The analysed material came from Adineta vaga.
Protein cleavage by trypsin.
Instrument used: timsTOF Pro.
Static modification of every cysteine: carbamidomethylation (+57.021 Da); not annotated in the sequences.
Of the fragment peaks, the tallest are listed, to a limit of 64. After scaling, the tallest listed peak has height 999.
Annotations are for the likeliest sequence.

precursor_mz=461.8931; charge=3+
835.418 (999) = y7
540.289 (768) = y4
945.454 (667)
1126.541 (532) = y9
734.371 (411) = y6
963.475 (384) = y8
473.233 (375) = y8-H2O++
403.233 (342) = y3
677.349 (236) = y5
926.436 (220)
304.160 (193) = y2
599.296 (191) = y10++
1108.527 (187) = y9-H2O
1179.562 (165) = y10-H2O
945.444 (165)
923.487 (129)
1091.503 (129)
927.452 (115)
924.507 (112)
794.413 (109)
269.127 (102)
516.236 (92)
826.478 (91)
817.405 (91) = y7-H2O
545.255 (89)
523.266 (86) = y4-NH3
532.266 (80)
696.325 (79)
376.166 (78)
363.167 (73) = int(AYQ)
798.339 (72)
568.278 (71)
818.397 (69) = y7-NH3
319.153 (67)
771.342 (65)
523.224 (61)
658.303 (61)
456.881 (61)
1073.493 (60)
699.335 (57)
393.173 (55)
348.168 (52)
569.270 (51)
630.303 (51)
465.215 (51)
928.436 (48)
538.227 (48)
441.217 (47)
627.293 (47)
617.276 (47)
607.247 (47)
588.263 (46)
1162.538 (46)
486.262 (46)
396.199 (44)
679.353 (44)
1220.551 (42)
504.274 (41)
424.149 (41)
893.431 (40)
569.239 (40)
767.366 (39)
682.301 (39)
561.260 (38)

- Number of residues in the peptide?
  A total of 11 residues.

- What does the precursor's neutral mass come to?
  1382.657 Da, the result of (m/z minus 1.00728) times 3.

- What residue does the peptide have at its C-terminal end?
  Arginine, i.e. R.

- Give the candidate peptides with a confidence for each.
  1. WAYQTGHHVER [very high, 99%]

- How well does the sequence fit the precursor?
  Calculated m/z: 461.8899; error: +6.8 ppm.